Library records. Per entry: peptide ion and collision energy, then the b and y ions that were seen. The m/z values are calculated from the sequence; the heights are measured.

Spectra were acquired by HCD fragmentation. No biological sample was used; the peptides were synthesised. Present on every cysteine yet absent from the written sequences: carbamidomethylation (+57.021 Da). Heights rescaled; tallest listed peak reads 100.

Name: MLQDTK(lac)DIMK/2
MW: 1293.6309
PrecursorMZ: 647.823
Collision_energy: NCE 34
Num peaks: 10
147.11 100 y1
245.13 37 b2
278.15 41 y2
391.24 33 y3
506.26 44 y4
706.38 22 y5
807.43 49 y6
922.46 95 y7
1050.51 67 y8
1163.60 18 y9

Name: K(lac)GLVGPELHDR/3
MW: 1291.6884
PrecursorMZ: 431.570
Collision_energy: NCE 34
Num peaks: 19
175.12 93 y1
214.11 24 y3(2+)
258.14 53 b2
270.65 11 y4(2+)
290.15 27 y2
371.23 63 b3
383.70 52 y6(2+)
412.21 63 y7(2+)
427.20 79 y3
461.74 14 y8(2+)
470.30 7 b4
502.28 6 b9(2+)
527.32 16 b5
540.29 69 y4
669.33 48 y5
753.41 4 b7
766.38 34 y6
823.41 100 y7
922.47 21 y8

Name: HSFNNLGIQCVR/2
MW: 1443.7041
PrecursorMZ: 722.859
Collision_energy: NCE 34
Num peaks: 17
175.12 82 y1
225.10 85 b2
274.19 7 y2
372.17 4 b3
434.22 8 y3
486.21 8 b4
562.28 15 y4
600.25 8 b5
675.36 6 y5
713.34 17 b6
732.38 67 y6
770.36 4 b7
845.47 27 y7
959.51 24 y8
1073.55 45 y9
1220.62 100 y10
1307.65 95 y11

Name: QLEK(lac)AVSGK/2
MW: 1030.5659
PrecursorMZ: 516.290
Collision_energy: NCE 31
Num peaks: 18
147.11 25 y1
204.13 37 y2
242.15 12 b2
291.17 100 y3
331.20 9 y6(2+)
371.19 17 b3
390.23 33 y4
395.72 4 y7(2+)
452.26 3 y8(2+)
461.27 63 y5
571.31 1 b4
642.35 1 b5
661.39 30 y6
741.41 1 b6
790.43 45 y7
828.45 1 b7
885.47 4 b8
903.51 8 y8

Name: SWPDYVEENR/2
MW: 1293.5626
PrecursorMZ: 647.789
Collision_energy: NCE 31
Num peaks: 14
175.12 77 y1
274.12 57 b2
289.16 16 y2
323.66 1 y5(2+)
405.19 4 y6(2+)
418.20 26 y3
511.23 68 y8(2+)
547.25 42 y4
604.27 15 y9(2+)
646.32 24 y5
809.38 51 y6
924.41 36 y7
1021.46 100 y8
1120.46 1 b9

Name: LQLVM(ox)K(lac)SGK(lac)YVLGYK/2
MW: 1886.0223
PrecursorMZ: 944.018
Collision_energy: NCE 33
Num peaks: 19
147.11 13 y1
242.15 100 b2
310.18 11 y2
355.23 45 b3
367.20 31 y3
454.30 5 b4
480.28 32 y4
579.35 17 y5
601.34 3 b5
717.37 5 y11(2+)
742.41 16 y6
801.45 2 b6
942.53 6 y7
999.55 30 y8
1086.58 46 y9
1286.70 31 y10
1433.73 22 y11
1532.80 11 y12
1645.89 8 y13

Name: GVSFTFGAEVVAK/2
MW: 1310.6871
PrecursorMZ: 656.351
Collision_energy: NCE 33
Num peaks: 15
147.11 42 y1
157.10 79 b2
218.15 25 y2
244.13 33 b3
317.22 30 y3
410.73 9 y8(2+)
416.29 20 y4
545.33 8 y5
616.37 13 y6
673.39 100 y7
820.46 85 y8
896.41 8 b9
921.50 87 y9
1068.57 11 y10
1155.60 30 y11

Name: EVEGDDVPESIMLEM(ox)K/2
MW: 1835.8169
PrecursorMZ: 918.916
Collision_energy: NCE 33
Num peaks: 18
147.11 7 y1
229.12 28 b2
294.15 16 y2
358.16 5 b3
423.19 10 y3
536.27 21 y4
547.27 3 y9(2+)
645.24 11 b6
667.32 20 y5
744.30 5 b7
780.40 4 y6
867.43 13 y7
996.47 4 y8
1093.53 100 y9
1192.60 7 y10
1307.62 6 y11
1422.65 4 y12
1479.67 4 y13